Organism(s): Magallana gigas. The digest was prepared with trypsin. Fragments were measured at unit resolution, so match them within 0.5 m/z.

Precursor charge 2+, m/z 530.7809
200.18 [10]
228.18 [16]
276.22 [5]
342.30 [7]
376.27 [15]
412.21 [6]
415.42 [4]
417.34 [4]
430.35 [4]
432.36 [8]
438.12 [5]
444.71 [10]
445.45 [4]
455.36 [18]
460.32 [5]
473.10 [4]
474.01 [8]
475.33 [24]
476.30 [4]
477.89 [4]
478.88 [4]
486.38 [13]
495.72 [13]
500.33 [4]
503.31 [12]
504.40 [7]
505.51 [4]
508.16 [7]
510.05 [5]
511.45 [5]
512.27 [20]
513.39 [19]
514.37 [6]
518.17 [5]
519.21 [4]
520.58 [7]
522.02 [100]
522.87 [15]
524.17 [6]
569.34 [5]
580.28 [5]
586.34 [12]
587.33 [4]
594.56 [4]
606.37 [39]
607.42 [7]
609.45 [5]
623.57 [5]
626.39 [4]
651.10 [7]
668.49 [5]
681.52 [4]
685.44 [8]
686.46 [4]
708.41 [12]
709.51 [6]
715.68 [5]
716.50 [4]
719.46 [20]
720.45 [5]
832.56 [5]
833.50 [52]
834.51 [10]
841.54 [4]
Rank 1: NLNLMVNSR, probability 0.99
Elemental formula: C43H77N15O14S
Monoisotopic mass: 1059.5495 Da
Precursor mass error: -2.1 ppm
Explained intensity: 57%
Bonds covered: 6 of 8
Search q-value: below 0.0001
Measured neutral mass: 1059.547 Da
Residues whose order the peaks leave open: N7-R9
Explained peaks:
a2 200.18
b2 228.18
b3 342.30
y3 376.27
b4 455.36
y8²⁺ 474.01
y4 475.33
y4 isotope 476.30
precursor-H2O²⁺ 522.02
b5-NH3 569.34
b5 586.34
b5 isotope 587.33
y5 606.37
y5 isotope 607.42
b6-NH3 668.49
b6 685.44
b6 isotope 686.46
y6 719.46
y6 isotope 720.45
y7 833.50
y7 isotope 834.51